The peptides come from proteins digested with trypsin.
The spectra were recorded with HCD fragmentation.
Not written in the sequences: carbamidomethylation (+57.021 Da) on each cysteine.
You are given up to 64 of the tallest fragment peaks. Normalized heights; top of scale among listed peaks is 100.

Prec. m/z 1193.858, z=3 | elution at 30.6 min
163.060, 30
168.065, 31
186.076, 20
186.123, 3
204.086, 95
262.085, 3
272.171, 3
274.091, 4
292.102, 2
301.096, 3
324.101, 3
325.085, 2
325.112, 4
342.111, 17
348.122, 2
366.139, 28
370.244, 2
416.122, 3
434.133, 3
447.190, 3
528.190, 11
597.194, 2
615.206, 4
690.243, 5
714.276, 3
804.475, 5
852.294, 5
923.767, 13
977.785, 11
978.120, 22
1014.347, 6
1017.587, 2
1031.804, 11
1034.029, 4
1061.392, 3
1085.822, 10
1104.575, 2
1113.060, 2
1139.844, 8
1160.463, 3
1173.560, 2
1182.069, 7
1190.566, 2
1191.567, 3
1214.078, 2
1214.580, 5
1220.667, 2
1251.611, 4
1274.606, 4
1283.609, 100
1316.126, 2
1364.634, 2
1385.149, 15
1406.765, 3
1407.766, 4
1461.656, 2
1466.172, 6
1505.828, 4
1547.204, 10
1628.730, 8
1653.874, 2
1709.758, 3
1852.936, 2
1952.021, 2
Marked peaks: 168.065 -> ox HexNAc-2H2O; 186.076 -> ox HexNAc-H2O; 186.123 -> internal GK; 204.086 -> ox HexNAc; 262.085 -> internal TC; 324.101 -> y2-H2O; 342.111 -> y2; 348.122 -> internal M(+15.99)AE; 366.139 -> ox HexHexNAc; 370.244 -> b4; 434.133 -> internal DGTC; 447.190 -> internal VM(+15.99)AE; 528.190 -> ox Hex2HexNAc; 597.194 -> y5-H2O; 615.206 -> y5; 714.276 -> y6; 804.475 -> b8; 923.767 -> Y2+++; 977.785 -> Y3+++; 978.120 -> Y3+++ isotope; 1017.587 -> b10; 1031.804 -> Y4+++; 1061.392 -> y9; 1085.822 -> Y5+++; 1160.463 -> y10; 1182.069 -> Y0++; 1283.609 -> Y1++; 1385.149 -> Y2++; 1466.172 -> Y3++; 1547.204 -> Y4++
Best candidate: LAGKPTHVNVSVVM(+15.99)AEVDGTCY carrying about 1216 Da of N-glycan of unsettled composition, 90%